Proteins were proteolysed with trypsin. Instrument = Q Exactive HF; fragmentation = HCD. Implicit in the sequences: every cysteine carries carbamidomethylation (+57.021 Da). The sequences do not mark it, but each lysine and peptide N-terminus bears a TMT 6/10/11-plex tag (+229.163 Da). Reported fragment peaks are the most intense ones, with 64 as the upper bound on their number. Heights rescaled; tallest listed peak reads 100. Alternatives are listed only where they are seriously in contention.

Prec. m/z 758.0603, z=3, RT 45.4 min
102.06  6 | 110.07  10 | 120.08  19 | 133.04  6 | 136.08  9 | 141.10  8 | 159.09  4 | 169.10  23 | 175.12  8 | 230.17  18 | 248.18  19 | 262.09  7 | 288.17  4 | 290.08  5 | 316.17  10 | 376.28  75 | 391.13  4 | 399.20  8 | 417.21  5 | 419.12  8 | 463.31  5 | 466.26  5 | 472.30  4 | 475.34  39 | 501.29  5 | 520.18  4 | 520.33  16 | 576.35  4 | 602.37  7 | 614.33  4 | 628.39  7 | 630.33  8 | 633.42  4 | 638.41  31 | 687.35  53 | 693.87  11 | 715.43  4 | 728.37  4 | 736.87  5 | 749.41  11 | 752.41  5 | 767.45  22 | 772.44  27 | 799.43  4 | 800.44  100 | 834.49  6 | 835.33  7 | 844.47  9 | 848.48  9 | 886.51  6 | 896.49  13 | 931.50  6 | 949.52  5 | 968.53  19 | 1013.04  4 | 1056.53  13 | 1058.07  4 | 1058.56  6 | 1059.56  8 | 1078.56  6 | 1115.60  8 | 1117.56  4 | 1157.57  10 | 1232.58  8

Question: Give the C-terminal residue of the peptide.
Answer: K, that is, lysine.

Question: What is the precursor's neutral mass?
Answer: 2271.159 Da = 3 × (m/z − 1.00728).

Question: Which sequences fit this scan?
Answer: AAEEGIPAFTCEEYVK
P(correct): 99%

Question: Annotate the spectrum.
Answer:
mz,ion
800.44,b6
376.28,y1
687.35,b5
475.34,y2
638.41,y3
772.44,a6
169.10,int PA
767.45,y4
968.53,b8
120.08,Imm-F
230.17,intact tag
896.49,y5
1056.53,y6
316.17,int PAF
1157.57,y7
136.08,Imm-Y
419.12,int CEE
630.33,b4
141.10,int PA-CO
1115.60,b9
262.09,int TC
102.06,Imm-E
133.04,Imm-C(cam)
290.08,int CE
417.21,int PAFT
736.87,y10++
501.29,b3
391.13,int TCE